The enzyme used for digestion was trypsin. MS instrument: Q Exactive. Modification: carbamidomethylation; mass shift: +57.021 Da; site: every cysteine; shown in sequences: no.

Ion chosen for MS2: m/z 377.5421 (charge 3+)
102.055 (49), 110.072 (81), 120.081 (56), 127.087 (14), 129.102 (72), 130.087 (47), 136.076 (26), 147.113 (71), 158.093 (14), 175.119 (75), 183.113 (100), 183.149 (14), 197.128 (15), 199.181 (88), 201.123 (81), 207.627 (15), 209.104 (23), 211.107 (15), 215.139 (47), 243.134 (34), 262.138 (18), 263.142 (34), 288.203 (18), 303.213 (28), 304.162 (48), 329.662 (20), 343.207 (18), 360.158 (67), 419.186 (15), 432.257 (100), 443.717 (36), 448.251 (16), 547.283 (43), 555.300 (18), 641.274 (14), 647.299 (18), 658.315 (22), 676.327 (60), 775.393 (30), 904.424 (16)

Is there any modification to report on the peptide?
No reportable modification.

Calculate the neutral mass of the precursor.
1129.604 Da = 3 × (m/z − 1.00728).

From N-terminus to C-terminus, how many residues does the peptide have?
A total of 9 residues.

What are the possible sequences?
LIEVEDERK 99%

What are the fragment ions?
mz,ion
102.055,imm(E)
129.102,y(1)-H2O
130.087,y(1)-NH3
147.113,y(1)
199.181,a(2)
207.627,y(3)-H2O^2+
303.213,y(2)
329.662,y(5)-H2O^2+
432.257,y(3)
443.717,y(7)-H2O^2+
547.283,y(4)
658.315,y(5)-H2O
676.327,y(5)
775.393,y(6)
904.424,y(7)

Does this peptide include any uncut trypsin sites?
1: after R8.

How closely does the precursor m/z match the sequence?
From the calculated m/z, 377.5399, an error of +5.8 ppm follows.

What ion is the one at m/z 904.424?
At m/z 904.424: y(7), corresponding to the last 7 residues (EVEDERK), charge 1+.

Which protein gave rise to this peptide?
40S ribosomal protein S6 (NCU08502, V5INQ2), residues 15 to 23.